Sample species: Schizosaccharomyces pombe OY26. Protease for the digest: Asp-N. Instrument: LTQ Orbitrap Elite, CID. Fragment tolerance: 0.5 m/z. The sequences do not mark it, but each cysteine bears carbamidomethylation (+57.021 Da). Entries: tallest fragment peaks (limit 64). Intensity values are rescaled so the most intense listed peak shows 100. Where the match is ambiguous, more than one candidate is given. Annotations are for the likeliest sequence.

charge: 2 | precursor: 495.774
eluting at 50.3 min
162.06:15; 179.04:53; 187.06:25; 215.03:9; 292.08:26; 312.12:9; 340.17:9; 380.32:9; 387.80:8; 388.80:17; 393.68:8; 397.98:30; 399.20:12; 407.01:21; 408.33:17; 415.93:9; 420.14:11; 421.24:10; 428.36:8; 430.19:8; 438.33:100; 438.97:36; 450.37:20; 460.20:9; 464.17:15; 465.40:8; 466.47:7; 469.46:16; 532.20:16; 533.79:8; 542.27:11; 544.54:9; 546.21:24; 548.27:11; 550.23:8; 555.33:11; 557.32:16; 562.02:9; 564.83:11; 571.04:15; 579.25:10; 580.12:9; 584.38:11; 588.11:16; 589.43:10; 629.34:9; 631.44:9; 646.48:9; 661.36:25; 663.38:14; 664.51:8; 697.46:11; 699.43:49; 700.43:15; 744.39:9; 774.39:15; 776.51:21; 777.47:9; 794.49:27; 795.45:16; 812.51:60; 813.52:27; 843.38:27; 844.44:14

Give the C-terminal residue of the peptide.
It is cysteine (C).

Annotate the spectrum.
y1: 179.04
a2: 187.06
b2: 215.03
y2: 292.08
y6 2+: 388.80
y3: 420.14
y7 2+: 438.33
y5: 663.38
y5 M+1: 664.51
b6: 699.43
b6 M+1: 700.43
y6: 776.51
y6 M+1: 777.47
b7-H2O: 794.49
b7: 812.51
b7 M+1: 813.52

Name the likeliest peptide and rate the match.
1. DVLRSKLC 0.99

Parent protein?
Protein phosphatase PP2A regulatory subunit B (pab1, Q12702), residues 326 to 333.